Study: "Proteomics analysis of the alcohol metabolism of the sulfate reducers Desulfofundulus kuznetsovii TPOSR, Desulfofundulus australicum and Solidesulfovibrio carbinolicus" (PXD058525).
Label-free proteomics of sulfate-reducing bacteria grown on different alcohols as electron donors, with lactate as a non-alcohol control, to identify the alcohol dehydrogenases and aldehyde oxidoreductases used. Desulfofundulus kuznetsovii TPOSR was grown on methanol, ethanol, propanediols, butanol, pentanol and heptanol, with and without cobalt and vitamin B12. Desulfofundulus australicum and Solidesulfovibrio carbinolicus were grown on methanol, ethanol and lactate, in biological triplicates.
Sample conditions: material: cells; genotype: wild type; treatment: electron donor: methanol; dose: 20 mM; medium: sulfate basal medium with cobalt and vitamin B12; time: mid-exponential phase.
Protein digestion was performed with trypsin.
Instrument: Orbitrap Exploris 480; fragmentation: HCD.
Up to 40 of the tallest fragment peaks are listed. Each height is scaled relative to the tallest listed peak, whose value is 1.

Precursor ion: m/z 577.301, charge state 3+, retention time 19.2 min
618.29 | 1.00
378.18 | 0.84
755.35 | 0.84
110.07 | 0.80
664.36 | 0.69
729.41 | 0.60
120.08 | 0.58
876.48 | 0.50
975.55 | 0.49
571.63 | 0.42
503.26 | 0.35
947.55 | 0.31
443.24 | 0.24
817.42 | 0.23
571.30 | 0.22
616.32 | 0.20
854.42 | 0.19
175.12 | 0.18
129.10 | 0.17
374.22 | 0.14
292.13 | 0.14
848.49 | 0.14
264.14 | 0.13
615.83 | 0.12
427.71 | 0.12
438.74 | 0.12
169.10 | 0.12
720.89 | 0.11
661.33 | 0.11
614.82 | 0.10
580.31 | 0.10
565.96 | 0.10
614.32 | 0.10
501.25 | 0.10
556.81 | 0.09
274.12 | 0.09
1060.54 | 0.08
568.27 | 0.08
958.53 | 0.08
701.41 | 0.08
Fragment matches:
175.12 → y1
374.22 → y3
503.26 → y4
618.29 → y5
755.35 → y6
378.18 → y6(2+)
854.42 → y7
427.71 → y7(2+)
501.25 → y8(2+)
292.13 → b2
616.32 → b5
729.41 → b6
876.48 → b7
438.74 → b7(2+)
975.55 → b8
556.81 → b9(2+)
614.32 → b10(2+)
274.12 → b2-H2O
958.53 → b8-NH3
264.14 → a2
701.41 → a6
848.49 → a7
947.55 → a8
571.30 → parent-H2O(3+)
571.63 → parent-NH3(3+)
169.10 → int PA
110.07 → imm(H)
120.08 → imm(F)
614.82 → b10(2+) iso1
Leading candidate: QYRPAIFVHDEAQR (near certain)
Formula: C77H116N24O22
Theoretical neutral mass: 1728.8696 Da
Share of listed intensity explained: 82%
Source protein: Multifunctional fusion protein (msrB, A0A4P6I3A7)
Residues: 138-151
Precursor neutral mass: 1728.881 Da
Stretches of unproven order: Q1-Y2, R3-A5, A12-Q13